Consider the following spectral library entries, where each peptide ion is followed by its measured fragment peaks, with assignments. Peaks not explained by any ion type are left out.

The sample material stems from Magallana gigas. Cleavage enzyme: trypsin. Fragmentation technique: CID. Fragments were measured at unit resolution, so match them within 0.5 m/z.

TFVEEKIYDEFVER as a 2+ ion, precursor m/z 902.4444
550.43,0.13 (y4)
588.32,0.06 (b5-H2O)
600.14,0.04 (y9++)
606.28,0.07 (b5)
661.46,0.08 (y5-H2O)
664.57,0.04 (y10++)
679.45,1.00 (y5)
680.46,0.30 (y5 iso1)
719.87,0.06 (y11-H2O++)
729.12,0.07 (y11++)
734.36,0.07 (b6)
778.50,0.14 (y12++)
794.43,0.22 (y6)
795.46,0.07 (y6 iso1)
829.46,0.11 (b7-H2O)
847.48,0.32 (b7)
848.56,0.12 (b7 iso1)
852.08,0.04 (y13++)
893.69,0.10 (precursor-H2O++)
957.52,0.72 (y7)
958.55,0.26 (y7 iso1)
1010.58,0.08 (b8)
1011.60,0.04 (b8 iso1)
1070.57,0.56 (y8)
1071.62,0.27 (y8 iso1)
1125.48,0.59 (b9)
1126.59,0.33 (b9 iso1)
1198.63,0.28 (y9)
1199.71,0.15 (y9 iso1)
1254.62,0.05 (b10)
1327.67,0.14 (y10)
1328.66,0.11 (y10 iso1)
1456.77,0.07 (y11)
1457.74,0.07 (y11 iso1)
Confidence in the match: very high, 99%

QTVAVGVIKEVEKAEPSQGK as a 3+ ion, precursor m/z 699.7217
383.20,0.23 (b4-NH3)
516.39,0.52 (y5)
517.36,0.13 (y5 iso1)
536.91,0.12 (y10++)
623.69,0.13 (y18+++)
638.37,0.10 (b7-NH3)
645.48,0.18 (y6)
665.67,0.14 (y12++)
682.49,0.27 (b13-H2O++)
716.42,0.28 (y7)
721.97,0.17 (y13++)
782.50,0.29 (b15-H2O++)
800.05,1.00 (y15++)
844.52,0.14 (y8)
849.81,0.40 (y16++)
885.03,0.25 (y17++)
934.86,0.67 (y18++)
985.47,0.29 (y19++)
Confidence in the match: very high, 99%